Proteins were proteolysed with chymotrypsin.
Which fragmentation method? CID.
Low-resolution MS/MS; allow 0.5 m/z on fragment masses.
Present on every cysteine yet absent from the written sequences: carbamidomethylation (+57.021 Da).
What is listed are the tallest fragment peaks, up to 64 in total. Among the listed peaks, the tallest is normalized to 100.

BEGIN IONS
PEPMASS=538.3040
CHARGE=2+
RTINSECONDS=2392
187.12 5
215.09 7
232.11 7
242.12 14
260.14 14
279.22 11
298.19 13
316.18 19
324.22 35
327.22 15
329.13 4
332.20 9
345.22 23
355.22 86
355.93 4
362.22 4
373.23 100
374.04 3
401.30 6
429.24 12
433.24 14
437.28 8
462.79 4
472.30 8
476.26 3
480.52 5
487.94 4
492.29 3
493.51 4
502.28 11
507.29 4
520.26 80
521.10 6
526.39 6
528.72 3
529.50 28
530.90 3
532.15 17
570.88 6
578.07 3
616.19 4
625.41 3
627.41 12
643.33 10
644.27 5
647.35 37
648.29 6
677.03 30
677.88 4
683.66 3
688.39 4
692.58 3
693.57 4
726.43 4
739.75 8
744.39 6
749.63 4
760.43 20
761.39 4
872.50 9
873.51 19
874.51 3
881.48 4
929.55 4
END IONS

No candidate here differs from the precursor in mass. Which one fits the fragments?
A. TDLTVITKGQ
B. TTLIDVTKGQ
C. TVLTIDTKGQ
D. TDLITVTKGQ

Option B.

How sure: 99%
Assigned peaks:
* 332.20 = y3
* 433.24 = y4
* 647.35 = y6
* 324.22 = y6(2+)
* 760.43 = y7
* 873.51 = y8
* 316.18 = b3
* 429.24 = b4
* 643.33 = b6
* 744.39 = b7
* 872.50 = b8
* 929.55 = b9
* 187.12 = y2-NH3
* 298.19 = b3-H2O
* 625.41 = b6-H2O
* 726.43 = b7-H2O
* 401.30 = a4
* 529.50 = precursor-H2O(2+)
* 644.27 = b6 13C
* 648.29 = y6 13C
* 761.39 = y7 13C
* 874.51 = y8 13C